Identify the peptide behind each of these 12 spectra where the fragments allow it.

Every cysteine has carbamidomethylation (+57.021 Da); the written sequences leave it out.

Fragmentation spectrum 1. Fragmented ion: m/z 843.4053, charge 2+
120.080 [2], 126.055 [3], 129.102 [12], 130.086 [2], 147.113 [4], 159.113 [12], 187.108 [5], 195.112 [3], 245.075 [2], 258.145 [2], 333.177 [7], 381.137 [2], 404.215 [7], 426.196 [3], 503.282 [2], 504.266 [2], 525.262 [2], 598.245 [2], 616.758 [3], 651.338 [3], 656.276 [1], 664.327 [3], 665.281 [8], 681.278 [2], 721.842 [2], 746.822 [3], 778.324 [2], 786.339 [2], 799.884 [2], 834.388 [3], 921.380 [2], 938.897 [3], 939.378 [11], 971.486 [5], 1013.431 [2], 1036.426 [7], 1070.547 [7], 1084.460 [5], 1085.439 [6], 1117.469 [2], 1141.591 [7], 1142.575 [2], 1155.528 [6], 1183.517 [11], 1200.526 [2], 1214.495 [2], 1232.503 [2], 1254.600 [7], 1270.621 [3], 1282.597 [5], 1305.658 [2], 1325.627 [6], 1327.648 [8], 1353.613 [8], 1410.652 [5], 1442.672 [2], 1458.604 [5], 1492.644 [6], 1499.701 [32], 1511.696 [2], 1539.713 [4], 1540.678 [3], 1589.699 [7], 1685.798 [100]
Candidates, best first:
  SVGDGEAVEFAVVAGEK with a sodium ion in place of a proton (+21.982 Da); the site is not settled	90%
Precursor neutral mass: 1684.796 Da
Annotated peaks: imm(F) (120.080) | y(1)-H2O (129.102) | y(1)-NH3 (130.086) | y(1) (147.113) | a(2) (159.113) | b(2) (187.108) | y(2)-H2O (258.145) | y(3) (333.177) | y(4) (404.215) | y(5) (503.282) | b(7)-H2O (598.245) | y(13)(2+) (664.327) | y(14)(2+) (721.842) | y(16)(2+) (799.884) | p-H2O(2+) (834.388) | y(9) (971.486) | b(10) (1013.431) | y(10) (1070.547) | b(11) (1084.460) | y(11) (1141.591) | a(12) (1155.528) | b(12) (1183.517) | a(13) (1254.600) | y(12) (1270.621) | b(13) (1282.597) | a(14) (1325.627) | y(13) (1327.648) | b(14) (1353.613) | b(15) (1410.652) | y(14) (1442.672) | y(15) (1499.701) | a(16) (1511.696) | b(16) (1539.713) | p (1685.798)

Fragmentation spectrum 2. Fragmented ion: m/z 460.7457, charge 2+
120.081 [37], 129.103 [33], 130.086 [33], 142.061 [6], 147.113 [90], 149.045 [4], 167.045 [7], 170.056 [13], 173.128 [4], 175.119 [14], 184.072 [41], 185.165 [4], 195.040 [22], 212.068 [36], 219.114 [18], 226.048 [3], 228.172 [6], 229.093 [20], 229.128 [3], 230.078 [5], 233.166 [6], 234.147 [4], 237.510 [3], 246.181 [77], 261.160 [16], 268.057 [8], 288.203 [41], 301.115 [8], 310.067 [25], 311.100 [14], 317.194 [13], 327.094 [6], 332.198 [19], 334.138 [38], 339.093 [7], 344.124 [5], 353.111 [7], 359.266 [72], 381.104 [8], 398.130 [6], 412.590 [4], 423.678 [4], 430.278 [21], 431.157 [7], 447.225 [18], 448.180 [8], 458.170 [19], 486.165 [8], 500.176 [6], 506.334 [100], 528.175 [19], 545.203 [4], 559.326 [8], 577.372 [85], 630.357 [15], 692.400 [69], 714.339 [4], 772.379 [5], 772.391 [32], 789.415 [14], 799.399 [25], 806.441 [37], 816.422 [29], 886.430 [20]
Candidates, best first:
  NNN(+0.98)AFLVK	99%
Explained intensity: 65%
Cleavages seen: 7 of 7
Precursor neutral mass: 919.477 Da
Annotated peaks: imm(F) (120.081) | y(1)-H2O (129.103) | y(1)-NH3 (130.086) | y(1) (147.113) | b(2)-NH3 (212.068) | internal AF (219.114) | y(2)-H2O (228.172) | b(2) (229.093) | internal NN(+0.98) (230.078) | internal FL-CO (233.166) | y(2) (246.181) | internal FL (261.160) | internal NN(+0.98)A (301.115) | b(3)-NH3 (327.094) | internal AFL (332.198) | internal N(+0.98)AF (334.138) | b(3) (344.124) | y(3) (359.266) | b(4)-NH3 (398.130) | internal N(+0.98)AFL (447.225) | internal NN(+0.98)AF (448.180) | y(4) (506.334) | b(5)-NH3 (545.203) | y(5) (577.372) | y(6) (692.400) | y(7)-NH3 (789.415) | y(7) (806.441)

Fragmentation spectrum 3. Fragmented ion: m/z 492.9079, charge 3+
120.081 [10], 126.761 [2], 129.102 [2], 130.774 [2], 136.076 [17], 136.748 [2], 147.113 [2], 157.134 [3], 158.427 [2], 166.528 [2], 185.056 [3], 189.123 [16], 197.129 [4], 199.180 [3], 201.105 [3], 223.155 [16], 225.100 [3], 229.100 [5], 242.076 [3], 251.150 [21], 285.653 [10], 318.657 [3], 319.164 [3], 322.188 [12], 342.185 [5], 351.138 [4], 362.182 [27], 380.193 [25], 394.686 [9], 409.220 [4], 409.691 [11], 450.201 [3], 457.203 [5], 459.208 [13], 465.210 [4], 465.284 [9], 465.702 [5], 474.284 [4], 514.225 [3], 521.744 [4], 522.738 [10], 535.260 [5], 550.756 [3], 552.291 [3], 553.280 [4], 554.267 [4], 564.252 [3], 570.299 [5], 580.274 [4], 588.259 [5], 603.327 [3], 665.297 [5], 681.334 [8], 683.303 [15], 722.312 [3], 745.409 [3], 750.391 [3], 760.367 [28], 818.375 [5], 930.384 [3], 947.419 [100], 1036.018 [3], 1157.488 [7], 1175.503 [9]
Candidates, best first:
  ALHSSGQLEPMLIG with an aluminium ion in place of three protons (+23.958 Da); the site is not settled	90%
Precursor neutral mass: 1475.702 Da
Annotated peaks: a(2) (157.134) | y(2) (189.123) | internal PM-CO (201.105) | internal LH-CO (223.155) | internal HS (225.100) | internal PM (229.100) | internal LH (251.150) | b(3) (322.188) | internal PML (342.185) | b(4) (409.220) | b(9)-H2O(2+) (465.210) | b(9)-NH3(2+) (465.702) | b(10)-NH3(2+) (514.225) | b(10)(2+) (522.738) | b(6)-H2O (535.260) | b(6) (553.280) | b(11)(2+) (588.259) | y(6)-H2O (665.297) | b(7) (681.334) | y(6) (683.303) | b(9)-NH3 (930.384) | b(9) (947.419) | b(11) (1175.503)

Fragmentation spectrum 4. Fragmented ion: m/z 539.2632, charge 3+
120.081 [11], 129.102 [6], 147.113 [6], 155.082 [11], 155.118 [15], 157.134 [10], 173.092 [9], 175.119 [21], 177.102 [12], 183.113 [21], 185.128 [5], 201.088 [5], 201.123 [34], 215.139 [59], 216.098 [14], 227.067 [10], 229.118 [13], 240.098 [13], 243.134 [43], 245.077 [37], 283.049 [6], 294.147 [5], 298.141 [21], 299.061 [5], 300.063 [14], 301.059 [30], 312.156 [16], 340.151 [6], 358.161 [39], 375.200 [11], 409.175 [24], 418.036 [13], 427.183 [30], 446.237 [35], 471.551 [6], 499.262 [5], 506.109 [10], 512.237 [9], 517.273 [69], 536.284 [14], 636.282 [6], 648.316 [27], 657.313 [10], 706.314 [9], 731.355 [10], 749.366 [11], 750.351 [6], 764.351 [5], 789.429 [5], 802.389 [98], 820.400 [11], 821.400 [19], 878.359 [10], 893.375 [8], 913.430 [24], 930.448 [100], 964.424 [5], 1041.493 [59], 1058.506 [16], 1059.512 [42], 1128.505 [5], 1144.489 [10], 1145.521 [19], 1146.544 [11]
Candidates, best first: none found
Precursor neutral mass: 1614.768 Da

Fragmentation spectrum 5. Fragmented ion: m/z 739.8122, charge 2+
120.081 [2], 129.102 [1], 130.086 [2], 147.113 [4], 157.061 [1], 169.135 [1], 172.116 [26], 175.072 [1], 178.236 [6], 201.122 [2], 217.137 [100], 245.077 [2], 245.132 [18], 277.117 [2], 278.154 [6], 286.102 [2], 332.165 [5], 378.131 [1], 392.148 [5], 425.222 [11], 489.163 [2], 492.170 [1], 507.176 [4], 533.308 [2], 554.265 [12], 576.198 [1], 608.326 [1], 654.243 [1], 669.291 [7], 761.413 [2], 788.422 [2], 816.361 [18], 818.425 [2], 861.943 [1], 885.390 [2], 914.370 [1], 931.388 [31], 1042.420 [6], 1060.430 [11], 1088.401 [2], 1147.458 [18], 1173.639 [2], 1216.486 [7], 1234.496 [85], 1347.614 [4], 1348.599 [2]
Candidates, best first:
  MISSEN(+0.98)FDEFMK	99%
Explained intensity: 85%
Cleavages seen: 10 of 11
Precursor neutral mass: 1477.610 Da
Annotated peaks: imm(F) (120.081) | y(1)-H2O (129.102) | y(1)-NH3 (130.086) | y(1) (147.113) | internal SS-H2O (157.061) | internal SS (175.072) | internal IS (201.122) | a(2) (217.137) | internal EN(+0.98) (245.077) | b(2) (245.132) | internal EF (277.117) | y(2) (278.154) | b(3) (332.165) | internal N(+0.98)FD (378.131) | internal EN(+0.98)F (392.148) | y(3) (425.222) | internal EN(+0.98)FD (507.176) | y(4) (554.265) | y(5) (669.291) | y(6) (816.361) | y(7) (931.388) | y(8)-H2O (1042.420) | y(8) (1060.430) | y(9) (1147.458) | y(10)-H2O (1216.486) | y(10) (1234.496)

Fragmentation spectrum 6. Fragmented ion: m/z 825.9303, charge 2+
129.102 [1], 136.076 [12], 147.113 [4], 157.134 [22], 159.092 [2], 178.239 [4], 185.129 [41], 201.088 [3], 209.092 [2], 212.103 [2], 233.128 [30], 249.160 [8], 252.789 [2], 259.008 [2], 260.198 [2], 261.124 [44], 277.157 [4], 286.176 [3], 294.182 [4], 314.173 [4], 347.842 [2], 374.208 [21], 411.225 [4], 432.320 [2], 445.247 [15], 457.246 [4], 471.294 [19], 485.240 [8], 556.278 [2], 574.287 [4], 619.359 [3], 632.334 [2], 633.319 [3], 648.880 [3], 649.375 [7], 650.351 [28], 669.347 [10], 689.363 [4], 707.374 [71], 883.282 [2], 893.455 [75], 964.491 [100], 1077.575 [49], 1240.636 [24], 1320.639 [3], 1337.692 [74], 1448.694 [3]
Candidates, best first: unknown
Precursor neutral mass: 1649.846 Da

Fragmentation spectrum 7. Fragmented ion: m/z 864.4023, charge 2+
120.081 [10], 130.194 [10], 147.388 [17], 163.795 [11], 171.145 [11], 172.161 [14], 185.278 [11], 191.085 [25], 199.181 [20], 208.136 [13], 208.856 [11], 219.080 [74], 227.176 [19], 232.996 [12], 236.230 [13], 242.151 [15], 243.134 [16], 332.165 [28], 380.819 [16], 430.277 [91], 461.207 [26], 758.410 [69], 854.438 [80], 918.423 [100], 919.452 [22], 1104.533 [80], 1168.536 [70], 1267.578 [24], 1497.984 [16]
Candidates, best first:
  SMLEVSYPM(+15.99)EN(+0.98)GVVR	85%
Explained intensity: 64%
Cleavages seen: 6 of 14
Precursor neutral mass: 1726.790 Da
Annotated peaks: a(2) (191.085) | b(2) (219.080) | internal LE (243.134) | b(3) (332.165) | y(4) (430.277) | b(4) (461.207) | y(8)-CH4SO (854.438) | y(8) (918.423) | y(10)-CH4SO (1104.533) | y(10) (1168.536)

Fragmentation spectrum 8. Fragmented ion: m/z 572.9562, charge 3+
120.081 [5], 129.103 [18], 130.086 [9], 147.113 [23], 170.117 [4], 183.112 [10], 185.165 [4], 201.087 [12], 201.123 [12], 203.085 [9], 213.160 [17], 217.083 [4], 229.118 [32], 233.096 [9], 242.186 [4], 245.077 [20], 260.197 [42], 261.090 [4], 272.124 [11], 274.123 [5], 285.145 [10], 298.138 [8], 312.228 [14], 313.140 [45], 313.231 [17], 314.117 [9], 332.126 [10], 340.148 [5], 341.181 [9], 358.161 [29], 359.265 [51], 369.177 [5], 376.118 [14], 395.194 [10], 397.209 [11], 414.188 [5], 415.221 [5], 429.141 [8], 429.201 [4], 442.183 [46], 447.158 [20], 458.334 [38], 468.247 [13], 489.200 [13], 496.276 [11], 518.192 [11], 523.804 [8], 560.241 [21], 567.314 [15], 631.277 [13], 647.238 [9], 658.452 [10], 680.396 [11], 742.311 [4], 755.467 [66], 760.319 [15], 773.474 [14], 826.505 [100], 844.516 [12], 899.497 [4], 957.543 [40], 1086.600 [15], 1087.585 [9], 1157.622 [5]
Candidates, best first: unassigned
Precursor neutral mass: 1715.847 Da

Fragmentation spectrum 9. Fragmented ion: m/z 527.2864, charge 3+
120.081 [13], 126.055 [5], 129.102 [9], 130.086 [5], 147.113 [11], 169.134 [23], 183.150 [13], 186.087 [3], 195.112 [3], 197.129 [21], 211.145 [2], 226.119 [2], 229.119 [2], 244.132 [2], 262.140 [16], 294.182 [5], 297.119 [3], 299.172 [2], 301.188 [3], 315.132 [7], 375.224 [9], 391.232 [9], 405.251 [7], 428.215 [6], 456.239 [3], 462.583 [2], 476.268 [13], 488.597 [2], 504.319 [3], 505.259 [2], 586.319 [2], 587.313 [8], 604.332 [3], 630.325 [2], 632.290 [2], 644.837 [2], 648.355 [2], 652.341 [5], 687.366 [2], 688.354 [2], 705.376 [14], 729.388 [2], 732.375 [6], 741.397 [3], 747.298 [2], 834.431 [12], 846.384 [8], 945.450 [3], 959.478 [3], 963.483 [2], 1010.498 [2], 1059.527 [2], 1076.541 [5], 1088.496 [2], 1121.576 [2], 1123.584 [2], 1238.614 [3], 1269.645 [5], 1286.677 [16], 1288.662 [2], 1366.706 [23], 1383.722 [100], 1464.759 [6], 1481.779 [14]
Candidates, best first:
  VPPPINQFT(-18.01)QTLDK	25%
Precursor neutral mass: 1578.837 Da
Annotated peaks: imm(F) (120.081) | y(1)-H2O (129.102) | y(1)-NH3 (130.086) | y(1) (147.113) | a(2) (169.134) | internal PI-CO (183.150) | internal PP (195.112) | b(2) (197.129) | internal PI (211.145) | internal LD (229.119) | y(2)-H2O (244.132) | y(2) (262.140) | b(3) (294.182) | y(3) (375.224) | b(4) (391.232) | internal PPPI (405.251) | y(4) (476.268) | b(5) (504.319) | y(5)-H2O (586.319) | y(5)-NH3 (587.313) | y(5) (604.332) | y(6) (687.366) | b(7)-NH3 (729.388) | y(13)-NH3(2+) (732.375) | y(7) (834.431) | y(9)-NH3 (1059.527) | y(9) (1076.541) | y(11)-NH3 (1269.645) | y(11) (1286.677) | y(12)-NH3 (1366.706) | y(12) (1383.722)

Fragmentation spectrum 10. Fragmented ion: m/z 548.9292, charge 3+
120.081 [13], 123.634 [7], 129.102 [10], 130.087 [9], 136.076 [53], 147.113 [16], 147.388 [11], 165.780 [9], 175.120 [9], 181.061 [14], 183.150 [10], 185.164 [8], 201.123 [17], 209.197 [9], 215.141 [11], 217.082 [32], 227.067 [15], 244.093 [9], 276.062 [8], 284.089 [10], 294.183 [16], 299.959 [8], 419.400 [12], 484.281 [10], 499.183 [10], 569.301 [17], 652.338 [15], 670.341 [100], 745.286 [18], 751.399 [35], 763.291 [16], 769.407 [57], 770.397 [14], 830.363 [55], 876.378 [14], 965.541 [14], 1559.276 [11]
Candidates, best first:
  QDGDTYT(-18.01)LVTSSTFK	70%
  QDGDT(-18.01)YTLVTSSTFK	10%
  QDGD(-18.01)TYTLVTSSTFK	10%
The peaks do not settle the modification site.
Precursor neutral mass: 1643.766 Da
Annotated peaks, assuming the first: imm(F) (120.081) | y(1)-H2O (129.102) | y(1)-NH3 (130.087) | imm(Y) (136.076) | y(1) (147.113) | internal VT (201.123) | internal DT (217.082) | b(2)-NH3 (227.067) | b(2) (244.093) | b(3)-NH3 (284.089) | y(2) (294.183) | b(5)-H2O (499.183) | y(5) (569.301) | y(6)-H2O (652.338) | y(6) (670.341) | b(7)-H2O (745.286) | y(7)-H2O (751.399) | b(7) (763.291) | y(7) (769.407) | b(8) (876.378) | y(9) (965.541)

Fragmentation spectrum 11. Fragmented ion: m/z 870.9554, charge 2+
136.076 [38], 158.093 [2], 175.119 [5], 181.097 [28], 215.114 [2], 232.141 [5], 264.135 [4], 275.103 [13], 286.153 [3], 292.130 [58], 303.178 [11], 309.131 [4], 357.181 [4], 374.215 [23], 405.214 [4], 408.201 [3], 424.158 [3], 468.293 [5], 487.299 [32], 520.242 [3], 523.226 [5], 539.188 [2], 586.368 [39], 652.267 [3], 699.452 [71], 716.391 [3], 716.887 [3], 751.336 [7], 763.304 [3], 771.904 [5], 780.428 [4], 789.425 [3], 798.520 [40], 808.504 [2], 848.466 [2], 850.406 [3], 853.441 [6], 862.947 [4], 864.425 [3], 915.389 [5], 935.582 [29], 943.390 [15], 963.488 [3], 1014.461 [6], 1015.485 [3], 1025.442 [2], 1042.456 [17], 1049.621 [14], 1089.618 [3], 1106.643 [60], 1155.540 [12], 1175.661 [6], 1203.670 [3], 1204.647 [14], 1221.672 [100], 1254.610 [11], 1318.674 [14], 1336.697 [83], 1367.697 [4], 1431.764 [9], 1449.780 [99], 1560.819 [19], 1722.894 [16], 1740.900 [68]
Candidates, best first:
  YQLDN(+0.98)GNHVIVLAAGR	99%
Explained intensity: 88%
Cleavages seen: 15 of 15
Precursor neutral mass: 1739.896 Da
Annotated peaks: imm(Y) (136.076) | y(1)-NH3 (158.093) | y(1) (175.119) | y(2)-NH3 (215.114) | y(2) (232.141) | a(2) (264.135) | b(2)-NH3 (275.103) | y(3)-NH3 (286.153) | b(2) (292.130) | y(3) (303.178) | internal GNH (309.131) | y(4) (374.215) | b(3) (405.214) | internal GNHV (408.201) | internal N(+0.98)GNH (424.158) | y(9)(2+) (468.293) | y(5) (487.299) | b(4) (520.242) | y(6) (586.368) | y(7) (699.452) | y(14)-H2O(2+) (716.391) | y(14)-NH3(2+) (716.887) | y(15)(2+) (789.425) | y(8) (798.520) | y(9) (935.582) | b(8) (943.390) | a(9) (1014.461) | b(9)-NH3 (1025.442) | b(9) (1042.456) | y(10) (1049.621) | y(11)-NH3 (1089.618) | y(11) (1106.643) | b(10) (1155.540) | y(12)-NH3 (1204.647) | y(12) (1221.672) | b(11) (1254.610) | y(13) (1336.697) | b(12) (1367.697) | y(14)-H2O (1431.764) | y(14) (1449.780) | y(15)-NH3 (1560.819) | p (1740.900)

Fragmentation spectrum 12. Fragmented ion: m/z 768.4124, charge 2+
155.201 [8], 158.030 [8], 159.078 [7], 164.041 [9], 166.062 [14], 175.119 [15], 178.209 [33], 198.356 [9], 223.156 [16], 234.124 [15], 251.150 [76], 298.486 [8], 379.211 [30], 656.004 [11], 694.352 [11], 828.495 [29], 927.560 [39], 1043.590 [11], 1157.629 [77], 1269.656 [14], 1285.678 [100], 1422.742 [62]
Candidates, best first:
  LHQN(+0.98)DVAINELIR	90%
Explained intensity: 74%
Cleavages seen: 6 of 12
Precursor neutral mass: 1534.810 Da
Annotated peaks: y(1) (175.119) | a(2) (223.156) | b(2) (251.150) | b(3) (379.211) | y(7) (828.495) | y(8) (927.560) | y(10) (1157.629) | y(11) (1285.678) | y(12) (1422.742)

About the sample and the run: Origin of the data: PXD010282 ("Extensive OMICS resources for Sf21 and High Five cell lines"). The study's record names Spodoptera frugiperda and Trichoplusia ni. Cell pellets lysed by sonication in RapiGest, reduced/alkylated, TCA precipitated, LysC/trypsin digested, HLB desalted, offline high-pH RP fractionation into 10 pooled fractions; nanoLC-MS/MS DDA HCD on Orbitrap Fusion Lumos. enzyme=trypsin. The peak lists were processed by MaxQuant, which moves fragments of known charge to their 1+ m/z.